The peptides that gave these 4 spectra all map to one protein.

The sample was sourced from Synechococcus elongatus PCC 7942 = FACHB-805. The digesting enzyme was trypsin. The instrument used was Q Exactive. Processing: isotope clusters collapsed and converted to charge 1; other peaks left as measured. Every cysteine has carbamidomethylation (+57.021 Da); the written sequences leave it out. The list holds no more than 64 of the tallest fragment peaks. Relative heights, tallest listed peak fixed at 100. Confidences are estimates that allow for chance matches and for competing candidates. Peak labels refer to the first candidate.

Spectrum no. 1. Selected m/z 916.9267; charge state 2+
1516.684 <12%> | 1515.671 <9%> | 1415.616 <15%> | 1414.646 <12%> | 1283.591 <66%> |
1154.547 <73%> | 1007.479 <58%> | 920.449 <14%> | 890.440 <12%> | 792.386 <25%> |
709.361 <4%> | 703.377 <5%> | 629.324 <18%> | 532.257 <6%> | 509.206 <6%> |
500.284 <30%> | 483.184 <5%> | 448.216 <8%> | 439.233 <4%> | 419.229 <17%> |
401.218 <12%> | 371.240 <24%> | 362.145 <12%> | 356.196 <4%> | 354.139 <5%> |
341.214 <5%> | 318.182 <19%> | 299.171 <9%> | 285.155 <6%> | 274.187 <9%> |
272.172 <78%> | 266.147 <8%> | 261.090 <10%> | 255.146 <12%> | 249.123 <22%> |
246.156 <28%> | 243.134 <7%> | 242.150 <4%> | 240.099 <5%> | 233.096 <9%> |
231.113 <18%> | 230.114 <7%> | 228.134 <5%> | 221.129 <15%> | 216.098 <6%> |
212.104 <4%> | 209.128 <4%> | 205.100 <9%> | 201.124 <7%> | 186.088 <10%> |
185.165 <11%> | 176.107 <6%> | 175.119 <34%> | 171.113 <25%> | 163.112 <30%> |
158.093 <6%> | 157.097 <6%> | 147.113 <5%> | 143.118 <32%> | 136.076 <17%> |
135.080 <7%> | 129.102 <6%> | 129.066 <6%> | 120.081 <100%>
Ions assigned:
175.119 → y1 +R
272.172 → y2 +P
371.240 → y3 +V
500.284 → y4 +E
629.324 → y5 +E
792.386 → y6 +Y
920.449 → y7 +Q
1007.479 → y8 +S
1154.547 → y9 +F
1283.591 → y10 +E
1515.671 → y12 +TM
171.113 → b2 +GI
318.182 → b3 +F
419.229 → b4 +T
158.093 → y1-NH3
255.146 → y2-NH3
401.218 → b4-H2O
532.257 → b5-H2O
143.118 → a2
205.100 → internal TM-CO
216.098 → internal SQ
221.129 → internal FT-CO
231.113 → internal FT-H2O
233.096 → internal TM
249.123 → internal FT
261.090 → internal ME
509.206 → internal FTME
120.081 → imm. F
136.076 → imm. Y
1516.684 → y12 iso1
Possible identities: {"GIFTMEFSQYEEVPR": "99%"}

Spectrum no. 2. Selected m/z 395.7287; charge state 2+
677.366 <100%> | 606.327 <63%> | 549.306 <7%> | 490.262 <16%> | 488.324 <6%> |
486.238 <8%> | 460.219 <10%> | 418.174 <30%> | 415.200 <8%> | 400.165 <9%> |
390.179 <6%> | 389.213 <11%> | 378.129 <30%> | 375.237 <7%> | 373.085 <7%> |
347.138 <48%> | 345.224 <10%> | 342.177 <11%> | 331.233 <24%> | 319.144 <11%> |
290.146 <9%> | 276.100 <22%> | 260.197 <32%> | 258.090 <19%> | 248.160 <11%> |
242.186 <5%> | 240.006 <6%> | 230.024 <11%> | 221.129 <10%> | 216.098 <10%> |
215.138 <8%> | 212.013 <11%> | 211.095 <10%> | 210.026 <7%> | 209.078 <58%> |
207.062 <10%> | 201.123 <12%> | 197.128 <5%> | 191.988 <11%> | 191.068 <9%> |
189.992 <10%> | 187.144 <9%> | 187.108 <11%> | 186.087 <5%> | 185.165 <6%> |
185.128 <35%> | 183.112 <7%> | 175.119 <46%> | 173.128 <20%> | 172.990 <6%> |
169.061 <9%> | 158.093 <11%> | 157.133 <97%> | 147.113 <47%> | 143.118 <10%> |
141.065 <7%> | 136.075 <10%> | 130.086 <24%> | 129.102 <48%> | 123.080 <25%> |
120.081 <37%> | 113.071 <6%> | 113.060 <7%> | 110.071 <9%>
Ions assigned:
147.113 → y1 +K
260.197 → y2 +I
331.233 → y3 +A
549.306 → y5 +SM
606.327 → y6 +G
677.366 → y7 +A
185.128 → b2 +IA
460.219 → b5 +GSM
129.102 → y1-H2O
130.086 → y1-NH3
242.186 → y2-H2O
157.133 → a2
216.098 → internal AGS
258.090 → internal GSM-H2O
276.100 → internal GSM
347.138 → internal AGSM
Possible identities: {"IAGSMAIK": "98%"}

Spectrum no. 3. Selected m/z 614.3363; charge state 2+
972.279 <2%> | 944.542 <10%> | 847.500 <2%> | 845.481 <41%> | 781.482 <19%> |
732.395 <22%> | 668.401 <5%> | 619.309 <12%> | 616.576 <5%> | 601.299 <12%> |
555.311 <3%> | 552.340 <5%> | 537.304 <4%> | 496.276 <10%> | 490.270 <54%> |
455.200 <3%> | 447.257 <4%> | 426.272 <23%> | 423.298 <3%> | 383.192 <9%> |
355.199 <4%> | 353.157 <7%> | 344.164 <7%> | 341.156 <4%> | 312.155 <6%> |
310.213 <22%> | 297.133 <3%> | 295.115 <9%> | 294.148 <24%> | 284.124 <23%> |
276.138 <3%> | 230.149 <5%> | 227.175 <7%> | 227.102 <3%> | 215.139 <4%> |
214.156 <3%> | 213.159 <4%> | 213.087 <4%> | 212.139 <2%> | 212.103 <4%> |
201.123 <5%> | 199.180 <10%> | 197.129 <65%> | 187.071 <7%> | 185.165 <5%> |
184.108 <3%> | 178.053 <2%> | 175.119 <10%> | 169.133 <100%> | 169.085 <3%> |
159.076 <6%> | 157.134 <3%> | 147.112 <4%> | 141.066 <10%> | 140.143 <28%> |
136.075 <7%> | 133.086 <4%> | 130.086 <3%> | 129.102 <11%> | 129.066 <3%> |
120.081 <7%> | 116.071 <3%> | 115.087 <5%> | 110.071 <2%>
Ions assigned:
147.112 → y1 +K
294.148 → y2 +M(+15.99)
490.270 → y4 +PV
619.309 → y5 +E
732.395 → y6 +L
845.481 → y7 +L
944.542 → y8 +V
187.071 → b2 +AD
284.124 → b3 +P
383.192 → b4 +V
496.276 → b5 +L
129.102 → y1-H2O
130.086 → y1-NH3
230.149 → y2-CH4SO
276.138 → y2-H2O
426.272 → y4-CH4SO
555.311 → y5-CH4SO
601.299 → y5-H2O
668.401 → y6-CH4SO
781.482 → y7-CH4SO
159.076 → a2
355.199 → a4
310.213 → internal PVL
312.155 → internal DPV
344.164 → internal PVM(+15.99)
423.298 → internal PVLL
552.340 → internal PVLLE
Possible identities: {"ADPVLLEPVM(+15.99)K": "99%"}

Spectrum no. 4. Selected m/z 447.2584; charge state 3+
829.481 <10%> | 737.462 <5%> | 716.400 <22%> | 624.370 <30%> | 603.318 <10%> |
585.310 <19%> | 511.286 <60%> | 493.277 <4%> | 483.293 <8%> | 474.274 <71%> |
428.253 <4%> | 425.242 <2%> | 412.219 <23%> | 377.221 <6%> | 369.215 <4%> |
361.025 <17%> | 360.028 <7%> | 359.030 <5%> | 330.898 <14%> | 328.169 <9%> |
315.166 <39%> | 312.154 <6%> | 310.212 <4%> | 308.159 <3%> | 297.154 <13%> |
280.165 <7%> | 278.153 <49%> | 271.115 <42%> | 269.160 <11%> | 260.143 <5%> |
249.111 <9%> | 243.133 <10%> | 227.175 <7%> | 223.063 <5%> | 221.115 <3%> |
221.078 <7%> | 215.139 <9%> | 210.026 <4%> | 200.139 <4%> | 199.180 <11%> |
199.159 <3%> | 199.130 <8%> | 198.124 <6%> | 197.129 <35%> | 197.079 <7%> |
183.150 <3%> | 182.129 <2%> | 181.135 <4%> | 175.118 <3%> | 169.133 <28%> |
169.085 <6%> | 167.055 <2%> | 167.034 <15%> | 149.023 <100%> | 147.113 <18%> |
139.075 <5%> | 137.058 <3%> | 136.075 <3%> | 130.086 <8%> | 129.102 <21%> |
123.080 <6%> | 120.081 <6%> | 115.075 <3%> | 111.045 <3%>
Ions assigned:
147.113 → y1 +K
278.153 → y2 +M
377.221 → y3 +V
474.274 → y4 +P
603.318 → y5 +E
716.400 → y6 +L
829.481 → y7 +L
200.139 → b2 +KA
315.166 → b3 +D
412.219 → b4 +P
511.286 → b5 +V
624.370 → b6 +L
737.462 → b7 +L
129.102 → y1-H2O
130.086 → y1-NH3
260.143 → y2-H2O
585.310 → y5-H2O
182.129 → b2-H2O
297.154 → b3-H2O
493.277 → b5-H2O
425.242 → b8-NH3++
483.293 → a5
169.133 → internal PV-CO
197.129 → internal PV
199.180 → internal LL-CO
215.139 → internal LE-CO
227.175 → internal LL
243.133 → internal LE
310.212 → internal PVL
312.154 → internal DPV
328.169 → internal PVM
Possible identities: {"KADPVLLEPVMK": "99%"}

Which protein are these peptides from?
Elongation factor G (fusA, Q31PV4).

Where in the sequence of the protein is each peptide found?
IAGSMAIK (583-590), KADPVLLEPVMK (595-606), ADPVLLEPVMK (596-606), GIFTMEFSQYEEVPR (666-680).

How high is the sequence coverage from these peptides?
Coverage 5% (35/694 residues).